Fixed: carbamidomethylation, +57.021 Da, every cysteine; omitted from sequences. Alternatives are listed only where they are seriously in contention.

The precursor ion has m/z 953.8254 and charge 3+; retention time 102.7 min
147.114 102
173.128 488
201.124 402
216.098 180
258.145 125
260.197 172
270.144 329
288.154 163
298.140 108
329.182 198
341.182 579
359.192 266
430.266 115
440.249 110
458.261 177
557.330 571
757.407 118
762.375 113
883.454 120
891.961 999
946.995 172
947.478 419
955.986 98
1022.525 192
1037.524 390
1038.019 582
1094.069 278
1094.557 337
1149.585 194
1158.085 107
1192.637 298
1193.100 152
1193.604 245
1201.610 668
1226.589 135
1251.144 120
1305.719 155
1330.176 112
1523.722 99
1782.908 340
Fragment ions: 891.961 = y_16++, 1201.610 = y_21++, 1038.019 = y_18++ isotope, 341.182 = b_4-H2O, 557.330 = y_5, 173.128 = a_2, 947.478 = y_17-NH3++, 201.124 = b_2, 1037.524 = y_18++, 1782.908 = y_16, 270.144 = b_3-H2O, 1192.637 = y_11, 1094.069 = y_19++, 359.192 = b_4, 1193.604 = y_21-NH3++ isotope, 329.182 = internal SQL, 1149.585 = y_20-NH3++, 1022.525 = y_9, 216.098 = internal SQ, 458.261 = b_5, 260.197 = y_2, 946.995 = y_17-H2O++, 288.154 = b_3, 1305.719 = y_12, 1193.100 = y_21-NH3++, 258.145 = internal SAV, 883.454 = y_16-NH3++, 1251.144 = y_22++, 757.407 = y_7, 430.266 = a_5, 1330.176 = y_24++, 440.249 = b_5-H2O, 298.140 = internal AEP, 1158.085 = y_20++, 147.114 = y_1, 955.986 = y_17++
Suggested sequence: SLSAVSQLYQPENHLGLHQAEPAEIK
Probability: 0.99
Mods: none
Calculated monoisotopic mass: 2858.4563 Da
Mass error: -0.7 ppm
Matched intensity: 94%
Source protein: Rotenone-insensitive NADH-ubiquinone oxidoreductase, mitochondrial (NDI1, P32340)
Position in protein: 143-168
Taxon: Saccharomyces cerevisiae
Measured neutral mass: 2858.454 Da

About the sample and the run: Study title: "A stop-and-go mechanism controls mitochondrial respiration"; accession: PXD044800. The sample comes from Saccharomyces cerevisiae. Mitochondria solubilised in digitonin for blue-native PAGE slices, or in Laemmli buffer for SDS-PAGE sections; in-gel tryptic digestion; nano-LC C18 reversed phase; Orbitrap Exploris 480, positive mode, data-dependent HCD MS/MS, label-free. Sample details: material: mitochondria. The peptides result from digestion with trypsin. Measured on Orbitrap Exploris 480.